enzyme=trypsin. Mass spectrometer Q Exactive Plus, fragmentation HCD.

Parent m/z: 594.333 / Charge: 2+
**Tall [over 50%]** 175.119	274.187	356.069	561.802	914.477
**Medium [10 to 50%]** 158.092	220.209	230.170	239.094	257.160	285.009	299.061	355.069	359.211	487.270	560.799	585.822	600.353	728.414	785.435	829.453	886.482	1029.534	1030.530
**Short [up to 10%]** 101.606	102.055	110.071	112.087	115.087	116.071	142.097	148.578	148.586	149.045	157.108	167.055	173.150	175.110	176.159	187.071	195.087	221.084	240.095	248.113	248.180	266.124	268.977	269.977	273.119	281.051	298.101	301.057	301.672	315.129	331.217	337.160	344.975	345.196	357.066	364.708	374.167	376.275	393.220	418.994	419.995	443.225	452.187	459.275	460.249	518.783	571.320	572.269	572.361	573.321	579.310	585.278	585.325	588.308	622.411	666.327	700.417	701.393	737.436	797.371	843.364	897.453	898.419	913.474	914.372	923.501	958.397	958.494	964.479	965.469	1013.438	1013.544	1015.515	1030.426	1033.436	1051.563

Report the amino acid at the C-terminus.
That is arginine (R).

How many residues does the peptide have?
Length: 8 residues.

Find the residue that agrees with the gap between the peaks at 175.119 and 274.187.
The two peaks differ by 99.068; this matches valine (V), residue mass 99.068.

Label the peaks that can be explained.
mz,ion
175.12,y1
274.19,y2
460.25,y4
588.31,y5
701.39,y6
829.45,y7
359.21,b1
487.27,b2
600.35,b3
728.41,b4
785.44,b5
914.48,b6
1013.54,b7
157.11,y1-H2O
158.09,y1-NH3
257.16,y2-NH3
443.23,y4-NH3
897.45,b6-NH3
331.22,a1
459.28,a2
572.36,a3
700.42,a4
886.48,a6
585.33,parent-H2O 2+
585.82,parent-NH3 2+
187.07,internal GE
315.13,internal QGE
102.06,Imm-E
112.09,Imm-R-NH3
230.17,tag ion

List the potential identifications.
(+229.16)-EQLQGEVR - near certain, 99%
Likely interfering peptide: (+229.16)-DGYTMTDR [z=2] - b4 666.33, b5 797.37, y7 843.36, b6 898.42, b7 1013.44